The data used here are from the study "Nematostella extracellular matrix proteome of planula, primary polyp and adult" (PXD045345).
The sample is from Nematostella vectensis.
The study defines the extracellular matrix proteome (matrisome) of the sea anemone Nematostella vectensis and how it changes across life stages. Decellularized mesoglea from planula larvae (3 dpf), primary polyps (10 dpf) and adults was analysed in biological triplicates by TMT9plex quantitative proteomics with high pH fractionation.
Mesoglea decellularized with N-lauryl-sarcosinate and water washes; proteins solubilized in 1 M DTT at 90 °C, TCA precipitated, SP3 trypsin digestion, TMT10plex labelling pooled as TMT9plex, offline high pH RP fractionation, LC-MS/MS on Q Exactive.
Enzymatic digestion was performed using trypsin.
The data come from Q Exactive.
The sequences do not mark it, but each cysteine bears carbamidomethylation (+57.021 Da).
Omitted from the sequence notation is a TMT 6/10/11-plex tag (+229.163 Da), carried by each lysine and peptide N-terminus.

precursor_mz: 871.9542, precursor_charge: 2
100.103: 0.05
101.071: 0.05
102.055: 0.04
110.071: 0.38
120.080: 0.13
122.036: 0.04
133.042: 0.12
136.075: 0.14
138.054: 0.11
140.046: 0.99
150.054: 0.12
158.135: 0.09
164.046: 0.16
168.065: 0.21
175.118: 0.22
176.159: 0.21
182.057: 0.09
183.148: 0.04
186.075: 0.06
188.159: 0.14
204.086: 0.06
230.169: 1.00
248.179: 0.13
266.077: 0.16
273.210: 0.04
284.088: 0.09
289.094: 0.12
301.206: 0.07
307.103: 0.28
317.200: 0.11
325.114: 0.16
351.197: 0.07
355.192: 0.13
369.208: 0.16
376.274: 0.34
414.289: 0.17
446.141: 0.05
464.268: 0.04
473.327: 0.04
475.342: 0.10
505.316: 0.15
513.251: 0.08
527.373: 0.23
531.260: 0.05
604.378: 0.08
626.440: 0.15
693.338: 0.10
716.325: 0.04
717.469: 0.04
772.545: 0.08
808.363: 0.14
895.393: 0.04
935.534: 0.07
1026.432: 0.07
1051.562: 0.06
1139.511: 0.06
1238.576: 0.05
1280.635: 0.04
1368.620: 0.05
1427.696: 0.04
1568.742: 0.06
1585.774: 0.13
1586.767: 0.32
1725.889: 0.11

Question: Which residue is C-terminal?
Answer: Lysine (K).

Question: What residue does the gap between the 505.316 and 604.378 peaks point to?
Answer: Here the gap is 99.062, a match for valine (V) with its residue mass of 99.068.

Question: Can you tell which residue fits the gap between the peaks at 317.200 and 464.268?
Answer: A difference of 147.068 is observed; it matches phenylalanine (F), residue mass 147.068.

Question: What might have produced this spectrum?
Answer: SFNDDSMLVEK (99%)

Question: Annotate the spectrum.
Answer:
cleaved tag	230.169
y1	376.274
y2	505.316
b5	808.363
imm F	120.080
b1	317.200
b4	693.338
y3	604.378
y6	935.534
b7	1026.432
b8	1139.511
b9	1238.576
b2	464.268
y4	717.469
b6	895.393
imm E	102.055

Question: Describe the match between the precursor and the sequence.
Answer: The theoretical m/z is 871.9554, which gives an error of -1.4 ppm.

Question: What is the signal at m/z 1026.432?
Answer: m/z 1026.432 is assigned as b7, that is, the first 7 residues (SFNDDSM), charge 1+.

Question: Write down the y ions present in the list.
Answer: y1, y2, y3, y4 and y6.

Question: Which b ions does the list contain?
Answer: b1, b2, b4, b5, b6, b7, b8 and b9.